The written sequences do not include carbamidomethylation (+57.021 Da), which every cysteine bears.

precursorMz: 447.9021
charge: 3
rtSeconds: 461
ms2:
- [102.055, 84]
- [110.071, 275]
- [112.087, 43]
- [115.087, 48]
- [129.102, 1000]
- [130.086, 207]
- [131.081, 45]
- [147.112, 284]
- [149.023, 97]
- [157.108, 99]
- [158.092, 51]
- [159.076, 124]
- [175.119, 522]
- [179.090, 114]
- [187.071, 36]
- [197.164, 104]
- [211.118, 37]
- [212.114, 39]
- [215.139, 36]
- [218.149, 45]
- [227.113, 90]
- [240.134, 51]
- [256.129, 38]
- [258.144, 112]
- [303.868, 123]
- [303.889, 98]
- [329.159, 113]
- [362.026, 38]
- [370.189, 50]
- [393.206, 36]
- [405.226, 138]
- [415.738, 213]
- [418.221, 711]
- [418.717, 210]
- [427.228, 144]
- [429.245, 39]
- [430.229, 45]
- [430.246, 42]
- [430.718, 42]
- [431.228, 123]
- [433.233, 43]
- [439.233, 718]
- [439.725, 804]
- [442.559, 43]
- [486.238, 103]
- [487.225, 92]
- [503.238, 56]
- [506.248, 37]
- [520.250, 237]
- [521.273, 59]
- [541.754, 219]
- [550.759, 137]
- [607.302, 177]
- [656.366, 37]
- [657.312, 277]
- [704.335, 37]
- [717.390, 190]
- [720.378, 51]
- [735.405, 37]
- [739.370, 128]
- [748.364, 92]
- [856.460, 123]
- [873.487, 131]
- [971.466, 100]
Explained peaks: 102.055 immonium E, 110.071 immonium H, 112.087 immonium R-NH3, 157.108 y1-H2O, 158.092 y1-NH3, 175.119 y1, 329.159 y5++, 393.206 y6++, 405.226 y3, 486.238 y8++, 520.250 y4, 541.754 y9-H2O++, 550.759 y9++, 607.302 y10++, 657.312 y5, 971.466 y8
Suggested sequence: KIEGEKHDMVR
Reliability: 99%
Precursor error: -1.9 ppm; Matched intensity: 27%; Protein match: Beta-catenin-like protein 1 (CTNNBL1, Q8WYA6); Species: Homo sapiens; Precursor neutral mass: 1340.684 Da

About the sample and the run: The sample was obtained from Homo sapiens. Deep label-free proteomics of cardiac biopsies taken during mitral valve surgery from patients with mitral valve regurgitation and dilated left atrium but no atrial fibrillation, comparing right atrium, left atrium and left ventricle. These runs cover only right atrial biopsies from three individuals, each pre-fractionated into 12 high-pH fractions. Experimental condition: material: right atrium biopsy; clinical group: mitral valve regurgitation; fraction: 11. Digestion protease: trypsin. For these measurements the instrument was Q Exactive and fragmentation was done by HCD.